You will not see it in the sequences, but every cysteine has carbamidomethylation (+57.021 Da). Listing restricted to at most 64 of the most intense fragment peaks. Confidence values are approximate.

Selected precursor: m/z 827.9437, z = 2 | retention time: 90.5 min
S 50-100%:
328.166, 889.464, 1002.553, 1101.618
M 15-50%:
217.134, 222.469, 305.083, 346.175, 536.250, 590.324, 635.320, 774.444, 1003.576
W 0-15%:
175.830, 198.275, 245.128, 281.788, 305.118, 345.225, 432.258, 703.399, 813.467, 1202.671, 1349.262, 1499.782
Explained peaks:
345.225,y3
432.258,y4
590.324,y6
703.399,y7
774.444,y8
889.464,y9
1002.553,y10
1101.618,y11
1202.671,y12
536.250,b5-H2O
635.320,b6-H2O
217.134,internal-PF-CO
245.128,internal-PF
328.166,internal-PFT-H2O
346.175,internal-PFT
Best hit: [Gln->pyro-Glu]-QPPFTVLDALSASGLR
Match probability: 99%
Could also be: none close
Mods: cyclisation to pyroglutamate on the N-terminus; Calculated mass: 1653.8726 Da; Precursor mass error: +0.1 ppm; Matched intensity: 76%; Cleavages seen: 9 of 15; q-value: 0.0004; Source protein: tRNA (guanine(26)-N(2))-dimethyltransferase (SMACR_01012, A0A8S8ZTR5); Organism: Sordaria macrospora; Neutral mass: 1653.873 Da

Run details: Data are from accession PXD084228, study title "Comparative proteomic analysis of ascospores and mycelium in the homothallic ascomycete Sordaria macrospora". Taxon: Sordaria macrospora. Proteins were proteolysed with trypsin. Spectra were recorded on Q Exactive HF using HCD fragmentation.